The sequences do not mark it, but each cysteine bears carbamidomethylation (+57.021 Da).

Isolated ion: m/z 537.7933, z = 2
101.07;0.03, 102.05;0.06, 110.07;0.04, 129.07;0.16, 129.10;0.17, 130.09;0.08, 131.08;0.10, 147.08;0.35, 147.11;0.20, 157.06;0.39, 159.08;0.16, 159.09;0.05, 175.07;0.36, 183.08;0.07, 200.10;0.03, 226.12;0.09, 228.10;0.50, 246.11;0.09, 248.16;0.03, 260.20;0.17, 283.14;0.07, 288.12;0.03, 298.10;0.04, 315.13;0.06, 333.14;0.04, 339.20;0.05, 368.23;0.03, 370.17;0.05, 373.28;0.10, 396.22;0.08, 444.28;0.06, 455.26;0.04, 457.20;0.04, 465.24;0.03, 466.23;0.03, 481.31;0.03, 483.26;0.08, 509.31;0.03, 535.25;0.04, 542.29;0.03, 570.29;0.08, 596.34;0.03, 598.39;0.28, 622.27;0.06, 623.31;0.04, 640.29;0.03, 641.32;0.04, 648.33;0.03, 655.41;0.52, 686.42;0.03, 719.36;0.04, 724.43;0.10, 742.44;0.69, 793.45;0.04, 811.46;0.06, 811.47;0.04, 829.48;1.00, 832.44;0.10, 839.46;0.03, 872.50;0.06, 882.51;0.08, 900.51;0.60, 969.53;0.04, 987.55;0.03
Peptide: SSASSGPQILK 99%
Molecular formula: C45H79N13O17
Precursor mass error: +0.3 ppm
Share of listed intensity explained: 80%
Bond coverage: 9 of 10
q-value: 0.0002
Measured neutral mass: 1073.572 Da
Residues whose order the peaks leave open: P7-Q8
Identified fragments: 829.48 = y8+, 742.44 = y7+, 900.51 = y9+, 655.41 = y6+, 228.10 = b3-H2O+, 157.06 = b2-H2O+, 175.07 = b2+, 147.08 = a2+, 598.39 = y5+, 147.11 = y1+, 260.20 = y2+, 129.10 = y1-H2O+, 159.08 = internal SA, 373.28 = y3+, 131.08 = internal SA-CO, 724.43 = y7-H2O+, 246.11 = b3+, 226.12 = internal PQ, 882.51 = y9-H2O+, 396.22 = internal GPQI, 130.09 = y1-NH3+, 283.14 = internal GPQ, 315.13 = b4-H2O+, 370.17 = internal SGPQ, 339.20 = internal PQI, 333.14 = b4+, 811.47 = y8-H2O+, 969.53 = y10-H2O+, 101.07 = imm Q, 987.55 = y10+

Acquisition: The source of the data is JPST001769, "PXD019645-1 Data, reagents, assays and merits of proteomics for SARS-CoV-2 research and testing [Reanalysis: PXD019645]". enzyme=trypsin. Data acquired on Orbitrap Fusion Lumos.